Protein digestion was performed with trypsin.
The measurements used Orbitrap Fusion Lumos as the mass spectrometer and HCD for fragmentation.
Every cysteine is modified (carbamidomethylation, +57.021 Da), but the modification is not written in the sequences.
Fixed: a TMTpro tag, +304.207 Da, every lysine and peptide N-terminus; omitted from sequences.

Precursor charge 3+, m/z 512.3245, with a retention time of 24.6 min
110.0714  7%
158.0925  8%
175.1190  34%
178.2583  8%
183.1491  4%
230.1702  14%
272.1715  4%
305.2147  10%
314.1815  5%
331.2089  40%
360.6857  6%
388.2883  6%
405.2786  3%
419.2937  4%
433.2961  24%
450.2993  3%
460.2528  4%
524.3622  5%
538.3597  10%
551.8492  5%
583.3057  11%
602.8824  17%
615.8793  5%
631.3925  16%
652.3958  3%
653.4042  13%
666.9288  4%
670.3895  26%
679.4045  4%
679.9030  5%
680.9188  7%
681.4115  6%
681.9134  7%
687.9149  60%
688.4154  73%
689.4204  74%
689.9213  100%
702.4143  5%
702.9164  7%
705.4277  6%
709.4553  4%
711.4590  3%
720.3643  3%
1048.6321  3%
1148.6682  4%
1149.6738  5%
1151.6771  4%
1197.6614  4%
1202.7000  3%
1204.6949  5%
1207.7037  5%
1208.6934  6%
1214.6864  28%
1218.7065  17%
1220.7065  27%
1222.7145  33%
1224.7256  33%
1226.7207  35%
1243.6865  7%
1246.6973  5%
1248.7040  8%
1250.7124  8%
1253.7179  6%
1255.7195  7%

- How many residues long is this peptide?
  8 residues long.

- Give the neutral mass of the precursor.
  1533.952 Da, found by subtracting 1.00728 from the m/z and multiplying the difference by 3.

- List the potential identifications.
  QKPIEGVR
Assignment confidence: secure, 99%

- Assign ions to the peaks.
  y1-NH3 at 158.0925 | y1 at 175.1190 | intact tag at 305.2147 | y3-NH3 at 314.1815 | y3 at 331.2089 | a1 at 405.2786 | b2^2 at 433.2961 | y4 at 460.2528 | b4^2 at 538.3597 | y7^2 at 551.8492 | b5^2 at 602.8824 | b6^2 at 631.3925 | y6 at 670.3895

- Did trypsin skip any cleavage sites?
  Zero missed sites.

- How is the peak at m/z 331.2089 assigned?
  The signal at m/z 331.2089 corresponds to y3, namely the last 3 residues (GVR), charge 1+.

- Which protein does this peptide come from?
  Iron-sulfur cluster transfer protein NUBPL (Nubpl, Q9CWD8), residues 60 to 67.